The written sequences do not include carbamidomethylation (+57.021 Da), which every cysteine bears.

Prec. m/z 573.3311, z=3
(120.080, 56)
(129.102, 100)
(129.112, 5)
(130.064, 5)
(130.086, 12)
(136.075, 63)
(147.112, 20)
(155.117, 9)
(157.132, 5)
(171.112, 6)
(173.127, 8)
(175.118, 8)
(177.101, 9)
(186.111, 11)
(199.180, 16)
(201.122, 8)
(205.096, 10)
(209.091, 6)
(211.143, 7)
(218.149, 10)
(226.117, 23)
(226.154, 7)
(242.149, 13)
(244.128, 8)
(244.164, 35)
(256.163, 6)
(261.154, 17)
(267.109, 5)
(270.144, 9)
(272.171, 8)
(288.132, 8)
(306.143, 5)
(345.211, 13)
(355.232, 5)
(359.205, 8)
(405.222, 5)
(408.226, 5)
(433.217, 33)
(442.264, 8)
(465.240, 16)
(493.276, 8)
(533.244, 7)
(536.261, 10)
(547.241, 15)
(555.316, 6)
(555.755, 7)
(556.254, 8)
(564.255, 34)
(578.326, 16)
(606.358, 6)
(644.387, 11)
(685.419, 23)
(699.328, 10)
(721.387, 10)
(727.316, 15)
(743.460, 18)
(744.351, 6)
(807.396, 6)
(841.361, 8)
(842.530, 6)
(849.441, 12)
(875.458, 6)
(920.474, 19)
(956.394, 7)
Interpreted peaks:
m/z 147.112: y(1) +K
m/z 244.164: y(2) +P
m/z 345.211: y(3) +T
m/z 685.419: y(6) +IQV
m/z 493.276: b(4)
m/z 606.358: b(5) +L
m/z 721.387: b(6) +D
m/z 849.441: b(7) +Q
m/z 920.474: b(8) +A
m/z 129.102: y(1)-H2O
m/z 130.086: y(1)-NH3
m/z 226.154: y(2)-H2O
m/z 555.316: y(5)-NH3
m/z 199.180: a(2)
m/z 355.232: int IIQ
m/z 442.264: int IQVT
Peptide candidates:
1. LIEHLDQAIIQVTPK: 99%
Monoisotopic mass: 1716.9774 Da | Intensity explained: 34% | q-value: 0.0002 | From protein: HTH luxR-type domain-containing protein (NITMOv2_1813, A0A0K2GBB2) | Location: 193-207 | Taxon: Nitrospira moscoviensis

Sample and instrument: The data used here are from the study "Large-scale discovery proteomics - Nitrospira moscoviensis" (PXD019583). Source species: Nitrospira moscoviensis. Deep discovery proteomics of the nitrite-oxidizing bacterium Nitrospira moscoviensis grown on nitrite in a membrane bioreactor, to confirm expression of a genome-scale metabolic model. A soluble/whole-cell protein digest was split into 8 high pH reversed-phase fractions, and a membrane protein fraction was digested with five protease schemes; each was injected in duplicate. The sample: run type: fraction series; strain: M-1; genome: NZ_CP011801.1; material: cells; medium: NOB mineral salts medium with nitrite; setting: membrane bioreactor, steady state; extract: soluble protein fraction, high pH reversed-phase fractionated; fraction: high pH fraction 6. Digested with trypsin. Spectra were acquired on Q Exactive.